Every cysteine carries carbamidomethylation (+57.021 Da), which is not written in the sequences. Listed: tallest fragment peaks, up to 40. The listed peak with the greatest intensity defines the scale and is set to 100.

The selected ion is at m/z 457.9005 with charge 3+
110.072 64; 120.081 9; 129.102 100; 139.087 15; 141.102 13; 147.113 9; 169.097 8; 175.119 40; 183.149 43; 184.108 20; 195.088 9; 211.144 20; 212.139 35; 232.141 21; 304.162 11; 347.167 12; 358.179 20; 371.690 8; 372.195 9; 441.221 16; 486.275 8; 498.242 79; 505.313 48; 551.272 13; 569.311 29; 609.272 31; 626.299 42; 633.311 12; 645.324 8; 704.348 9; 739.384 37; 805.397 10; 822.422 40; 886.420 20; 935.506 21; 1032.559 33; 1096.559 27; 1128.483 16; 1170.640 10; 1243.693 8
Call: M(ox)KPLM(ox)LQGHER, 99%
Calculated monoisotopic mass: 1370.6799 Da | Precursor error: -0.1 ppm | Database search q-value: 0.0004 | Observed mass: 1370.680 Da
Interpreted peaks: [(175.119, "y1"), (304.162, "y2"), (441.221, "y3"), (498.242, "y4"), (626.299, "y5"), (739.384, "y6"), (886.420, "y7"), (1096.559, "y9"), (486.275, "b4"), (633.311, "b5"), (609.272, "y5-17"), (822.422, "y7-64"), (935.506, "y8-64"), (1032.559, "y9-64"), (212.139, "b2-64"), (569.311, "b5-64"), (358.179, "internal PLM(ox)"), (110.072, "imm H")]

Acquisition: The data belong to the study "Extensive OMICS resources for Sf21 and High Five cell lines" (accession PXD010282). The study covers Spodoptera frugiperda and Trichoplusia ni. Sample conditions: strain: Sf21; material: cells; extract: tryptic peptides, high pH reversed-phase prefractionated; method: MaxQuant Andromeda peak list, HCD FTMS. Cleaved with trypsin. Note that fragments of known charge are reported as if singly charged.